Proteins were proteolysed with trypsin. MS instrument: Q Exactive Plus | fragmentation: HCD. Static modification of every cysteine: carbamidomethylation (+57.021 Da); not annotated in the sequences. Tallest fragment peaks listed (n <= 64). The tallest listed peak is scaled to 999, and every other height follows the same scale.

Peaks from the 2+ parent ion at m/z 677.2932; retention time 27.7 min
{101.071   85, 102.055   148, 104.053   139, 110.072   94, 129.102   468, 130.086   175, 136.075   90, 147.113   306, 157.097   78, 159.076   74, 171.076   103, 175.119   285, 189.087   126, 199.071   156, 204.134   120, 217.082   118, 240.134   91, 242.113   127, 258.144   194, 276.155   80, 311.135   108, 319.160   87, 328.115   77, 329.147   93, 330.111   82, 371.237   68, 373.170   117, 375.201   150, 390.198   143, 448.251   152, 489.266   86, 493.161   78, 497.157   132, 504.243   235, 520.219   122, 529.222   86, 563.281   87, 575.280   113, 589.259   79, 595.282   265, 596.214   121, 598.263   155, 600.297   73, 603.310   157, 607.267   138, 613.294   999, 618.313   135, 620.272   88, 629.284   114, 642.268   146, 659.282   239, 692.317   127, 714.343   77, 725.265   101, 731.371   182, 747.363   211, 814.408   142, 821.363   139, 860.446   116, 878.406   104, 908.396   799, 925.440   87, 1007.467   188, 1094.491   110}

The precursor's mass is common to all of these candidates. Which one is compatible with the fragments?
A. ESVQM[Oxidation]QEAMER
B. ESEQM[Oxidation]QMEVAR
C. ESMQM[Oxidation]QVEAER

Selected: C, ESMQM[Oxidation]QVEAER. Matched b and y ions by option: 2 for A, 2 for B and 7 for C.

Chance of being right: 99%
Annotation:
- 175.12: y_1 +R
- 375.20: y_3 +AE
- 504.24: y_4 +E
- 603.31: y_5 +V
- 731.37: y_6 +Q
- 878.41: y_7 +M[Oxidation]
- 217.08: b_2 +ES
- 714.34: y_6-NH3
- 814.41: y_7-CH4SO
- 199.07: b_2-H2O
- 330.11: b_3-H2O
- 102.06: a_1
- 189.09: a_2
- 101.07: imm. Q
- 104.05: imm. M